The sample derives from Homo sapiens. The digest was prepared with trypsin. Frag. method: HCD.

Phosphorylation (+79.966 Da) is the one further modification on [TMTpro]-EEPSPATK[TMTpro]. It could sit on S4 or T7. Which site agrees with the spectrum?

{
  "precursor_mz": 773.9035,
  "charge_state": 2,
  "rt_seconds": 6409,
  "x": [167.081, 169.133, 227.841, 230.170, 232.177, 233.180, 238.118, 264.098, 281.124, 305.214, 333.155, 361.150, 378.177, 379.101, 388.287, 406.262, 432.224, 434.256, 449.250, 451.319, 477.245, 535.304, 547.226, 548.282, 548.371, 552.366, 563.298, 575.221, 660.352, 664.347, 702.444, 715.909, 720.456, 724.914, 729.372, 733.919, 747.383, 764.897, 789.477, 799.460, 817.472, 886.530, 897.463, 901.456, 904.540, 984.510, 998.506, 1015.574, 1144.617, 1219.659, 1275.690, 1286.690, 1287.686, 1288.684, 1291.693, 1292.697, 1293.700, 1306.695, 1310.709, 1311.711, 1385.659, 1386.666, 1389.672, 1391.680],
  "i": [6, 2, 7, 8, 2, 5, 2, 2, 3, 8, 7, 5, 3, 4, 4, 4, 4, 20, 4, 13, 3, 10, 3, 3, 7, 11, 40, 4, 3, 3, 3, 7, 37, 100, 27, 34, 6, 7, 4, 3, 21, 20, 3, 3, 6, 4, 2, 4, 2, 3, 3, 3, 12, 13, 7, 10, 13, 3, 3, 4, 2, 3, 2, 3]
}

y2 at 552.366 and y4 at 720.456: consistent with S4, not with T7. S4 carries the modification: [TMTpro]-EEPS[Phospho]PATK[TMTpro].

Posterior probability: 99%
Matched peaks: whole tag at 305.214; a1 at 406.262; b1 at 434.256; y1 at 451.319; a2 at 535.304; y2 at 552.366; b2 at 563.298; b3 at 660.352; y4-18 at 702.444; y4 at 720.456; precursor-98^2 at 724.914; b4-98 at 729.372; precursor-18^2 at 764.897; y5-98 at 789.477; y6-98 at 886.530; b6-98 at 897.463; y6 at 984.510; b7-98 at 998.506; y7-98 at 1015.574